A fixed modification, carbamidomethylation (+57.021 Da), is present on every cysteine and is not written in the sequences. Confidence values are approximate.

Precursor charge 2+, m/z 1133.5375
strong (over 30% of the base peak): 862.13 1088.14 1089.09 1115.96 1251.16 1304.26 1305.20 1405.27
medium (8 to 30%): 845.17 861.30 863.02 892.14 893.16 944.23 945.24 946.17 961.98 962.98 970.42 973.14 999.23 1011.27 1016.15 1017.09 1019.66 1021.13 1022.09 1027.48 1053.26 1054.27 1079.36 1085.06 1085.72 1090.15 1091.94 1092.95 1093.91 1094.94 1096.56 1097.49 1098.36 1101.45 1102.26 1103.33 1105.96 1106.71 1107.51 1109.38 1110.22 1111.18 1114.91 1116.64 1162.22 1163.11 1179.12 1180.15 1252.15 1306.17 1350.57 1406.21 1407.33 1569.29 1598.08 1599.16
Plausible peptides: {"VLNCPYNTPSVEPDDLFSAK": 0.90}
PTMs: only the fixed ones
Formula: C100H152N24O34S
Calculated mass: 2265.0623 Da
Mass error: -0.8 ppm
Backbone bonds with an ion: 4 of 19
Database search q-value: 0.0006
Neutral mass: 2265.060 Da
Peak labels:
| m/z | ion |
|---|---|
| 892.14 | y8 |
| 1021.13 | y9 |
| 1304.26 | y12 |
| 1405.27 | y13 |
| 961.98 | b8 |
| 944.23 | b8-H2O |
| 945.24 | b8-NH3 |
| 1569.29 | b14-NH3 |
| 946.17 | b8-NH3 13C |
| 962.98 | b8 13C |
| 1022.09 | y9 13C |
| 1305.20 | y12 13C |
| 1406.21 | y13 13C |

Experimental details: Digestion was done with trypsin. The fragments were produced by CID. Fragment masses are of low resolution, good to about 0.5 m/z.